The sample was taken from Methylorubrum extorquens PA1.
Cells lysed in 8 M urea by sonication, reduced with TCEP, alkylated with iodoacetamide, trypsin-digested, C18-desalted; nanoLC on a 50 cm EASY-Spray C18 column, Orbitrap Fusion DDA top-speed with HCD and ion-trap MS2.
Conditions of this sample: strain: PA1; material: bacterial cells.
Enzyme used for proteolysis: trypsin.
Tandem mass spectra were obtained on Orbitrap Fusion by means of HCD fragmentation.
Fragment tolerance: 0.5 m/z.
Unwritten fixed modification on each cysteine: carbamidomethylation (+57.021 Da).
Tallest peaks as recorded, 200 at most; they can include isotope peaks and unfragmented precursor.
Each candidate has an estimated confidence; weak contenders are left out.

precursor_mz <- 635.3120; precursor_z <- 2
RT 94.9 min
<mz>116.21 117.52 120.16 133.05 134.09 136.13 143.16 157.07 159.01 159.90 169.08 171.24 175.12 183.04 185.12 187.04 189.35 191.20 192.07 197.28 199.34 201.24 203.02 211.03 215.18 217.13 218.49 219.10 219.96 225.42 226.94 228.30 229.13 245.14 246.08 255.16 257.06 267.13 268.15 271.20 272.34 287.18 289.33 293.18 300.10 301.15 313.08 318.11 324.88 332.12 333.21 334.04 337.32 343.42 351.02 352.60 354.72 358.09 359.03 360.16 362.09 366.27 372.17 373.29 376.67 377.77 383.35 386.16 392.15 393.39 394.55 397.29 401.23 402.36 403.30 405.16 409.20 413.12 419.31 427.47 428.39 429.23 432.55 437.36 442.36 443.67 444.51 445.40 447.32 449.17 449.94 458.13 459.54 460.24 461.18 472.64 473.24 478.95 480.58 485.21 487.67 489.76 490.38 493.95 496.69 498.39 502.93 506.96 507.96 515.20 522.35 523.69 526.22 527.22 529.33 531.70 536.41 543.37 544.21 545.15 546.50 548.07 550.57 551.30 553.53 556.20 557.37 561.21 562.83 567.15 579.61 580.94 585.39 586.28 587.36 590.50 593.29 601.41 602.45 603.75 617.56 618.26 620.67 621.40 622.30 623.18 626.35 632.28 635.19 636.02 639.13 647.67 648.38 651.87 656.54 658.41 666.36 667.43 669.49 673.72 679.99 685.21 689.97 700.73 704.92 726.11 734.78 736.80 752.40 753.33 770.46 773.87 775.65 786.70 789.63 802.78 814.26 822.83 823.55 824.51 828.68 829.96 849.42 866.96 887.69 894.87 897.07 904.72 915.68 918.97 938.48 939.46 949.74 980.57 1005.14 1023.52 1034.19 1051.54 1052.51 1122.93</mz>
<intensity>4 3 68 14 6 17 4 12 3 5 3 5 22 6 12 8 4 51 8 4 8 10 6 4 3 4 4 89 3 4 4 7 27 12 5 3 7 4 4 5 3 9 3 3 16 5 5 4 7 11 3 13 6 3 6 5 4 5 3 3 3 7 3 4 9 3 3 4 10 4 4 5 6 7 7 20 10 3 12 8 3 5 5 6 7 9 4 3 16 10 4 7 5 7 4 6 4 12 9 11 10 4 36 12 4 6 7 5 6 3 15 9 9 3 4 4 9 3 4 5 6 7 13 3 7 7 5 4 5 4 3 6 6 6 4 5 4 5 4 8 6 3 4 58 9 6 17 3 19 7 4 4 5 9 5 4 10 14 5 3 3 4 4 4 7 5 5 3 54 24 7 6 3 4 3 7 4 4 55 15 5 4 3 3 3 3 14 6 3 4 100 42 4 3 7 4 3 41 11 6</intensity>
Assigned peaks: 175.12 = y1+ +R, 419.31 = y3+ +MI, 490.38 = y4+ +A, 621.40 = y5+ +M, 752.40 = y6+ +M, 376.67 = y6++, 823.55 = y7+ +A, 938.48 = y8+ +D, 1051.54 = y9+ +I, 526.22 = y9++, 219.10 = b2+ +FA, 332.12 = b3+ +I, 447.32 = b4+ +D, 157.07 = y1-H2O+, 201.24 = b2-H2O+, 429.23 = b4-H2O+, 191.20 = a2+, 626.35 = p-H2O++, 622.30 = y5+ iso1, 753.33 = y6+ iso1, 824.51 = y7+ iso1, 939.46 = y8+ iso1, 1052.51 = y9+ iso1
Proposed peptide: FAIDAMMAMIR - near certain
Modified residues: none
Chemical formula: C55H92N14O14S3
Precursor mass error: +1.2 ppm
Bond coverage: 8 of 10
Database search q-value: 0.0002
Residues whose order the peaks leave open: F1-A2, M9-I10